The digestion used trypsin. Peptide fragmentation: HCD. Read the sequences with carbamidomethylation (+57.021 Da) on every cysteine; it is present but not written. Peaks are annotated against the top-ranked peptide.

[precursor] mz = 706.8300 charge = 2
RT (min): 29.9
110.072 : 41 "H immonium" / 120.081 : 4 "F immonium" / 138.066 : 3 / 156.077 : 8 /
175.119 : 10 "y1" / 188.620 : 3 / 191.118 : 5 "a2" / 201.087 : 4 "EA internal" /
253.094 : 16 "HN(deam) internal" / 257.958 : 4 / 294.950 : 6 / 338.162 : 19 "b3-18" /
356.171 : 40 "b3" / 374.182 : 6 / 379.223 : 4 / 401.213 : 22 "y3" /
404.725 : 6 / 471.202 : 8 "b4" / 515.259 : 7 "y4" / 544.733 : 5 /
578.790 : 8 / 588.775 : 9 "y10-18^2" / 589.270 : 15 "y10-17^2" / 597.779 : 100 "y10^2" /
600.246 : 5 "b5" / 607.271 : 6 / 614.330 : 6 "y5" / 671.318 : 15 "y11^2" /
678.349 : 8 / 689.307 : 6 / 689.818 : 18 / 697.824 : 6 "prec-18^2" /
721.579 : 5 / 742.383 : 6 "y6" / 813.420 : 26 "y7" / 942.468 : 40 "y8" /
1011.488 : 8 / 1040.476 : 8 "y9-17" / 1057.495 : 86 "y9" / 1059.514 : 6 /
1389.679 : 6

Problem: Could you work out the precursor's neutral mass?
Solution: The neutral mass is 1411.645 Da, from (m/z − 1.00728) × 2.

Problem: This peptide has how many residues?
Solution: Its length is 12 residues.

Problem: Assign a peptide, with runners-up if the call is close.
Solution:
  AFHN(deam)EAQVNPER: 99%

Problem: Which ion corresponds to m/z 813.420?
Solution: The peak at m/z 813.420 is assigned to y7, which represents the last 7 residues (AQVNPER), charge 1+.

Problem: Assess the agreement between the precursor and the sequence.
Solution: m/z calculated: 706.8313. Resulting error: -1.8 ppm.

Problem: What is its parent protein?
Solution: T-complex protein 1 subunit alpha (TCP1, P17987), residues 469 to 480.

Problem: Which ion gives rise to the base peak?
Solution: At m/z 597.779: y10^2, corresponding to the last 10 residues (HNEAQVNPER), charge 2+.